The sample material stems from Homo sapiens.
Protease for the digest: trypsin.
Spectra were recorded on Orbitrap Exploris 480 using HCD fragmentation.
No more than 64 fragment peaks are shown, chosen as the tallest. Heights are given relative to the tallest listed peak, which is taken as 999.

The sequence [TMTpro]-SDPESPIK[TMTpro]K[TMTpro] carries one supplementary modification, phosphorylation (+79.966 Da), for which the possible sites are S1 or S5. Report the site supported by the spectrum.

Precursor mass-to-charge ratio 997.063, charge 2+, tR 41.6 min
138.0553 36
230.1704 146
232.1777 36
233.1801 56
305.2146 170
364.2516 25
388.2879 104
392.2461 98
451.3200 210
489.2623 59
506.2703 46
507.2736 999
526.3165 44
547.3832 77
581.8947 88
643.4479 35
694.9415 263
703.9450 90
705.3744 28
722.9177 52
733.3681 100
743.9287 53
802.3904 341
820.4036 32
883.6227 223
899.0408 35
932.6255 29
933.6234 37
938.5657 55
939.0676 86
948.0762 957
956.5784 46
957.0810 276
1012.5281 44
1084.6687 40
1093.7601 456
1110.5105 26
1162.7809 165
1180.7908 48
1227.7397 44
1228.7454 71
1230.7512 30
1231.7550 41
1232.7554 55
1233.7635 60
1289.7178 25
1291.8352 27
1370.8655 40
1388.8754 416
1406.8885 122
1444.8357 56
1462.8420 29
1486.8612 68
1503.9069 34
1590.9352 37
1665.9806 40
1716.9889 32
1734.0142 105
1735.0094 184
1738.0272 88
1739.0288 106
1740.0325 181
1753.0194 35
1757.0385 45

Position of the modification: S5. Written out: [TMTpro]-SDPES[Phospho]PIK[TMTpro]K[TMTpro]. The site that agrees with b1 at 392.2461, b2 at 507.2736 and b4 at 733.3681 is S5 and not S1.

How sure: 99%
Assigned peaks: 507.2736 is b2; 948.0762 is parent-H3PO4 2+; 1093.7601 is y4; 1388.8754 is y7-H3PO4; 802.3904 is b5-H3PO4; 694.9415 is y7-H3PO4 2+; 883.6227 is y2; 451.3200 is y1; 305.2146 is tag ion; 1162.7809 is y5-H3PO4; 733.3681 is b4; 392.2461 is b1; 581.8947 is y5-H3PO4 2+; 547.3832 is y4 2+; 1486.8612 is y7; 489.2623 is b2-H2O; 1444.8357 is b8-H3PO4; 743.9287 is y7 2+; 722.9177 is b8-H3PO4 2+; 1012.5281 is b7-H3PO4; 643.4479 is int(PIK[TMTpro]); 1503.9069 is y8-H3PO4; 705.3744 is a4; 1291.8352 is y6-H3PO4; 1110.5105 is b7; 364.2516 is a1